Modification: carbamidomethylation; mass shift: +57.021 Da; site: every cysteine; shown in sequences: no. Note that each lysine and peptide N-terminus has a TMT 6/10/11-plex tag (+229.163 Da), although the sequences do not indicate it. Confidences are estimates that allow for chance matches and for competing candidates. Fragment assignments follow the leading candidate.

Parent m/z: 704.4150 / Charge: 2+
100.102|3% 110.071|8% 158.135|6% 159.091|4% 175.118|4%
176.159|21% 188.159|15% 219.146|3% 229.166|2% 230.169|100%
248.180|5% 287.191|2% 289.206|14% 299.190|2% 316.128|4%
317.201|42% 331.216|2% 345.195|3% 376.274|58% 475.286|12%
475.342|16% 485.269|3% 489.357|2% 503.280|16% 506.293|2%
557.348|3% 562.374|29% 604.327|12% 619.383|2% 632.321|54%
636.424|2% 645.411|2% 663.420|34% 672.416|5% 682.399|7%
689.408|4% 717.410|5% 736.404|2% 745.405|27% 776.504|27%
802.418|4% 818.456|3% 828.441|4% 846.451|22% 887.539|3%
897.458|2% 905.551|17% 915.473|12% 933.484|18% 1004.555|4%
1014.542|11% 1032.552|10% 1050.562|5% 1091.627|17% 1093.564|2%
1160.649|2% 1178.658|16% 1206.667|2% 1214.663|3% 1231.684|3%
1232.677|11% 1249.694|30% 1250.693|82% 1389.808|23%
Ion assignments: 376.274 y1 +K, 475.342 y2 +V, 562.374 y3 +S, 663.420 y4 +T, 776.504 y5 +L, 905.551 y6 +E, 1091.627 y7 +W, 317.201 b1 +S, 503.280 b2 +W, 632.321 b3 +E, 745.405 b4 +L, 846.451 b5 +T, 933.484 b6 +S, 1032.552 b7 +V, 645.411 y4-H2O, 887.539 y6-H2O, 485.269 b2-H2O, 828.441 b5-H2O, 915.473 b6-H2O, 1014.542 b7-H2O, 289.206 a1, 475.286 a2, 604.327 a3, 717.410 a4, 818.456 a5, 1004.555 a7, 316.128 internal WE, 159.091 immonium W, 230.169 cleaved tag
Sequences that fit:
- SWELTSVK - 99%
Calculated monoisotopic mass: 1406.8175 Da; Share of listed intensity explained: 66%; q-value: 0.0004; Source protein: PX domain-containing protein (NEMVEDRAFT_v1g87802, A7RNQ3); Protein positions: 140-147; Measured neutral mass: 1406.815 Da; Order not shown by the fragments: none

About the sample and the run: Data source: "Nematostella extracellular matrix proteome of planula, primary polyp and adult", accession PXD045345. The sample is from Nematostella vectensis. Experimental condition: material: decellularized mesoglea (extracellular matrix). Cleaved with trypsin. The mass spectrometer used for acquisition was Q Exactive.